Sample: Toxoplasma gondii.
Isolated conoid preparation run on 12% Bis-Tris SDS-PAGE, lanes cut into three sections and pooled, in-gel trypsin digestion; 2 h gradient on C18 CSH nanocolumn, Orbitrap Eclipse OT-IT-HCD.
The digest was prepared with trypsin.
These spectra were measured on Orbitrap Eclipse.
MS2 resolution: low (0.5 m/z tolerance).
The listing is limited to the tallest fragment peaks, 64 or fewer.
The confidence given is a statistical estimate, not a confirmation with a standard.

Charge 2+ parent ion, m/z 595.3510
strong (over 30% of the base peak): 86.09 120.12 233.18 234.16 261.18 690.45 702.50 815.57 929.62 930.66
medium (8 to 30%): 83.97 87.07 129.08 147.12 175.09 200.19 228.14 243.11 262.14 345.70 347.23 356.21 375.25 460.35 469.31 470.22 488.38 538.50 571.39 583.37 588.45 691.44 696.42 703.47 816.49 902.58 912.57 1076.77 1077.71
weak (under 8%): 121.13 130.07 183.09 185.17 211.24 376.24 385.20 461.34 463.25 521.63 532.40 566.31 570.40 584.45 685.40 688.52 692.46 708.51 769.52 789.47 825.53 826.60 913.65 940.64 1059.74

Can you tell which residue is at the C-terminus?
Lysine [K].

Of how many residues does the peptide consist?
The peptide is 10 residues long.

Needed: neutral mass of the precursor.
With 1.00728 as the proton mass, (m/z − 1.00728) × 2 = 1188.687 Da.

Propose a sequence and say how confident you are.
LFNLNQLLSK
Probability correct: 99%

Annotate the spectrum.
233.18 = a2; 929.62 = y8; 120.12 = immonium F; 702.50 = y6; 930.66 = y8 M+1; 815.57 = y7; 261.18 = b2; 375.25 = b3; 347.23 = a3 or y3; 1076.77 = y9; 703.47 = y6 M+1; 912.57 = y8-NH3; 588.45 = y5; 460.35 = y4; 1077.71 = y9 M+1; 816.49 = y7 M+1; 129.08 = y1-H2O; 147.12 = y1; 571.39 = y5-NH3; 488.38 = b4; 243.11 = b2-H2O; 826.60 = b7-NH3; 1059.74 = y9-NH3; 685.40 = y6-NH3; 376.24 = b3 M+1; 825.53 = b7-H2O; 913.65 = y8-NH3 M+1; 570.40 = y5-H2O

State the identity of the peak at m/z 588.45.
Ion y5 is the peak at m/z 588.45: the last 5 residues (QLLSK), charge 1+.

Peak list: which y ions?
y1, y4, y5, y6, y7, y8 and y9.

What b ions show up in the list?
b2, b3 and b4.

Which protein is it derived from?
Glycerol-3-phosphate-acyltransferase (TGRH88_072770, A0A7J6K375), residues 735 to 744.